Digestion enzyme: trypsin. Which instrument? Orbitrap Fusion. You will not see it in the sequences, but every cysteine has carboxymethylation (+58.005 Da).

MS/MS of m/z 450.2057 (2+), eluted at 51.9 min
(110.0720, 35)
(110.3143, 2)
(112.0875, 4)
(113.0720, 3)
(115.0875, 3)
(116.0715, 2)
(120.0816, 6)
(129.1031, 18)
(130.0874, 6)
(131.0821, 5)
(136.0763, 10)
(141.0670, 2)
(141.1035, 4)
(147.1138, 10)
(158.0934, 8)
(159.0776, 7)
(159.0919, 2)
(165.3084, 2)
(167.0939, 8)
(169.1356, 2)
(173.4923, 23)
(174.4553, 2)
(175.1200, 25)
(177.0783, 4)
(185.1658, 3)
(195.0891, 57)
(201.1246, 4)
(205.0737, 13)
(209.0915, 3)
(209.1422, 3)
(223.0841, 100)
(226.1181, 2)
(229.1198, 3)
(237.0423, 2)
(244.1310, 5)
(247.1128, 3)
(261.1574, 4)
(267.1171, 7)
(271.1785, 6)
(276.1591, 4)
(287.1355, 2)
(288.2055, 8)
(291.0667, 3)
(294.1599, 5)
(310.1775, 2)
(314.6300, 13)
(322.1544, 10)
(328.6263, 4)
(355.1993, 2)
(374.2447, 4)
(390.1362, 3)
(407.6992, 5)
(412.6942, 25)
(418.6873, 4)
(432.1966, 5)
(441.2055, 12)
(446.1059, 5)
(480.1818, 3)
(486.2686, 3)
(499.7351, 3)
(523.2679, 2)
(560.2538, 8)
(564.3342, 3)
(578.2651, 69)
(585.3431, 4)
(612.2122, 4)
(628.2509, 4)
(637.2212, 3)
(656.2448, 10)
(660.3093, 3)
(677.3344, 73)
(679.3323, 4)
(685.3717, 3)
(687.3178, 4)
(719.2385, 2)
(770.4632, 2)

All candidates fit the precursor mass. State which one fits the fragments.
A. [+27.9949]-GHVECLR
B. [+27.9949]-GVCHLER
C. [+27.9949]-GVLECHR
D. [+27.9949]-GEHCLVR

Candidate A, [+27.9949]-GHVECLR. Matched b and y ions by option: 8 for A, 2 for B, 2 for C and 2 for D.

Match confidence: 90%
Fragment matches:
y1: 175.1200
y2: 288.2055
y4: 578.2651
y5: 677.3344
y6++: 407.6992
b2: 223.0841
b3: 322.1544
b5: 612.2122
y1-NH3: 158.0934
y2-NH3: 271.1785
y3-NH3: 432.1966
y4-H2O: 560.2538
y5-NH3: 660.3093
b2-H2O: 205.0737
a2: 195.0891
a3: 294.1599
prec-H2O++: 441.2055
internal VE-CO: 201.1246
internal VE: 229.1198
internal EC: 291.0667
internal VEC: 390.1362
immonium H: 110.0720
immonium R-NH3: 112.0875